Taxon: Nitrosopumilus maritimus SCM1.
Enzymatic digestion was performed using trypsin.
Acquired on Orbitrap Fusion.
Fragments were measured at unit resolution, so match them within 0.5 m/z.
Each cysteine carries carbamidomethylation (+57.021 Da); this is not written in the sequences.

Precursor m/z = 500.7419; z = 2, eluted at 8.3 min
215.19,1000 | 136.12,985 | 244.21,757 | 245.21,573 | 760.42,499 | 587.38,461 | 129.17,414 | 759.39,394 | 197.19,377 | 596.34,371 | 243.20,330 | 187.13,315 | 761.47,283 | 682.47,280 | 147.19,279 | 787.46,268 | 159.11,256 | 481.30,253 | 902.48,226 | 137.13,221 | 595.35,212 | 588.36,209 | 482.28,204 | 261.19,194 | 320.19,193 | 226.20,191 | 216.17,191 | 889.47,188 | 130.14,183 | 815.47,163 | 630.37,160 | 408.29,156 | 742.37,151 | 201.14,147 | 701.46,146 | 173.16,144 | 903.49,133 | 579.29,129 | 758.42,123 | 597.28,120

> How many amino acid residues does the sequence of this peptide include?
8 residues.

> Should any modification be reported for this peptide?
Modifications to report: none.

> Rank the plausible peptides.
ELYNGYNK
Confidence: 98%

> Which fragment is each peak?
ion	m/z
y1 +K	147.19
y2 +N	261.19
y4 +GY	481.30
y5 +N	595.35
y6 +Y	758.42
b2 +EL	243.20
y1-18	129.17
y2-17	244.21
b2-17	226.20
a2	215.19
imm Y	136.12